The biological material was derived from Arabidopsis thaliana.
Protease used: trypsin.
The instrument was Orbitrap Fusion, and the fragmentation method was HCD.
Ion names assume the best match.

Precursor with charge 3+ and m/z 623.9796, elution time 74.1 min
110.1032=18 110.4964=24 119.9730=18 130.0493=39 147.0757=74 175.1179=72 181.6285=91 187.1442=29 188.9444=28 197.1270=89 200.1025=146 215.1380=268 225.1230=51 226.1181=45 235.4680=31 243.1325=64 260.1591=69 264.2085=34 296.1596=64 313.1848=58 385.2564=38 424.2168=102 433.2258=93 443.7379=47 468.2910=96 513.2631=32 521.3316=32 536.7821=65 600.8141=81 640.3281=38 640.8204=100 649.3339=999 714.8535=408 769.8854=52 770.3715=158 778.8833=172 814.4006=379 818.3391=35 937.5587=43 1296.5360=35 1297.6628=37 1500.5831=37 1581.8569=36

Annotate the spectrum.
175.12 -> y1; 385.26 -> y3; 443.74 -> y7++; 536.78 -> y8++; 600.81 -> y9++; 1297.66 -> y10; 649.33 -> y10++; 714.85 -> y11++; 778.88 -> y12++; 814.40 -> y13++; 243.13 -> b2; 640.33 -> y10-H2O++; 640.82 -> y10-NH3++; 769.89 -> y12-H2O++; 770.37 -> y12-NH3++; 225.12 -> b2-H2O; 296.16 -> b3-H2O; 424.22 -> b4-H2O; 215.14 -> a2; 200.10 -> AQ internal; 226.12 -> PQ internal; 313.18 -> LAQ internal

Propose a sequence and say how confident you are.
#1 ELAQMPQWSEERPLR - 0.99

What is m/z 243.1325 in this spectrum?
m/z 243.1325 is identified as b2, representing the first 2 residues (EL), charge 1+.